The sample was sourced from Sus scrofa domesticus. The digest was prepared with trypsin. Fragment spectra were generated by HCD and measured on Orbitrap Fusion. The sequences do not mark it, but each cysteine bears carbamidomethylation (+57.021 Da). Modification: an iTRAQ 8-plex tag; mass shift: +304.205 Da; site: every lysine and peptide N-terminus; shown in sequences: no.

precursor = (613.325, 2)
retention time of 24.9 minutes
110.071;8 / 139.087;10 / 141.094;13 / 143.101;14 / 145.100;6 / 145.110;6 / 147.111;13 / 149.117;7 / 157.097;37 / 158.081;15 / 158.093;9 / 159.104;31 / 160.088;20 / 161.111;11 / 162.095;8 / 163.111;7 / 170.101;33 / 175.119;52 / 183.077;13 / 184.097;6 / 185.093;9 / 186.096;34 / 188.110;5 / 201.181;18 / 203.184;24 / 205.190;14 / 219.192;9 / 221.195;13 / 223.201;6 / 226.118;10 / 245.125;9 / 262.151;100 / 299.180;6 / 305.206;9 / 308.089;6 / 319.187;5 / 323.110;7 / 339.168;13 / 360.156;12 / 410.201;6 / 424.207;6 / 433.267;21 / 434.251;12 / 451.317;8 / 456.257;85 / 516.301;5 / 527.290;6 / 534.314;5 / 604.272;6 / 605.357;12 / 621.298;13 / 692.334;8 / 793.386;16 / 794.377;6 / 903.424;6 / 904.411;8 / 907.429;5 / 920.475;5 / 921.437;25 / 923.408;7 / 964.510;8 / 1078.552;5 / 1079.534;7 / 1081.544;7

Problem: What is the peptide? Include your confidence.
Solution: QTAPFDSR
Certainty: probable

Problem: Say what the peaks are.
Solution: y_1 at 175.119, y_2 at 262.151, y_5 at 621.298, y_6 at 692.334, y_7 at 793.386, b_1 at 433.267, b_2 at 534.314, b_3 at 605.357, b_6 at 964.510, y_1-NH3 at 158.093, y_2-NH3 at 245.125, y_3-NH3 at 360.156, y_5-NH3 at 604.272, b_2-H2O at 516.301

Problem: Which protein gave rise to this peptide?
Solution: Cytochrome c oxidase subunit 6B1 (Q7M358), residues 3 to 10 (not unique: other genes encoding it, 1).